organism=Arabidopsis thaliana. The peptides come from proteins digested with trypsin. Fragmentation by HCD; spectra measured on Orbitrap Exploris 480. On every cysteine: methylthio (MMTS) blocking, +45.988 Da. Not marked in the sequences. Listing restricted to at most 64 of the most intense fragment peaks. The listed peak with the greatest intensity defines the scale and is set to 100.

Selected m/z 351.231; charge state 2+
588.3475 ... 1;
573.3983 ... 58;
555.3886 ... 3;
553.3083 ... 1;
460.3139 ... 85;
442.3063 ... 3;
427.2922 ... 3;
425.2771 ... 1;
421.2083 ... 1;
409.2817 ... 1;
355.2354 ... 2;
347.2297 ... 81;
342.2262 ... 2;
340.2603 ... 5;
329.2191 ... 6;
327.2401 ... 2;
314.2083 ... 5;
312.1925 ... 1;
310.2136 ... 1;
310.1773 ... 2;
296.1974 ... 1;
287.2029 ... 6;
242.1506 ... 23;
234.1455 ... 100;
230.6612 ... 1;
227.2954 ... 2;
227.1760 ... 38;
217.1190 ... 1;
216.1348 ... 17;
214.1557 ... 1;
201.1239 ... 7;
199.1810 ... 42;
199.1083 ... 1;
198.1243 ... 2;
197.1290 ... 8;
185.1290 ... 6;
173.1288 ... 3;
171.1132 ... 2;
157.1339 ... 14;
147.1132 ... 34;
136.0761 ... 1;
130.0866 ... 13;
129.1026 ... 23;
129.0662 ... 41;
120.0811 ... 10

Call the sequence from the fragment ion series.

Precursor m/z = 351.231, charge = 2+, neutral mass = 700.447 Da.

From the C-terminus, the y series, with water plus one proton (19.018) as its origin:
y1 147.1132: +128.0954 = K
y2 234.1455: +87.0323 = S
y3 347.2297: +113.0842 = L/I
y4 460.3139: +113.0842 = L/I
y5 573.3983: +113.0844 = L/I
MH+ - last y ion: 128.06 = a gap that may be Q, or A + G (this step gives no order)

Here is the b series, read from the N-terminus and starting from a proton (1.007):
b 129.0662: +128.0589 = a gap that may be Q, or A + G (this step gives no order)
b 242.1506: +113.0844 = L/I
b 355.2354: +113.0848 = L/I
Remainder from the last b ion to MH+ minus water: 328.21 = an unresolved gap

Partial sequence: [128.0589]LLLSK. Leu and Ile weigh the same, so both are written L.

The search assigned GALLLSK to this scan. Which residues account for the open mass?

The gap of 128.0589 is GA, calculated 128.059.
The whole peptide comes to 700.448 Da, against 700.447 measured.

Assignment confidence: 0.99
Fragment matches:
- b2, 129.07
- y1-18, 129.10
- y1-17, 130.09
- y1, 147.11
- internal-AL-28, 157.13
- internal-LS-28, 173.13
- internal-AL, 185.13
- internal-LL-28, 199.18
- internal-LS, 201.12
- a3, 214.16
- y2-18, 216.13
- y2-17, 217.12
- internal-LL, 227.18
- y4(2+), 230.66
- y2, 234.15
- b3, 242.15
- y5(2+), 287.20
- y6-17(2+), 314.21
- a4, 327.24
- y3-18, 329.22
- internal-LLL, 340.26
- precursor-18(2+), 342.23
- y3, 347.23
- b4, 355.24
- internal-LLLS, 427.29
- y4-18, 442.31
- y4, 460.31
- y5-18, 555.39
- y5, 573.40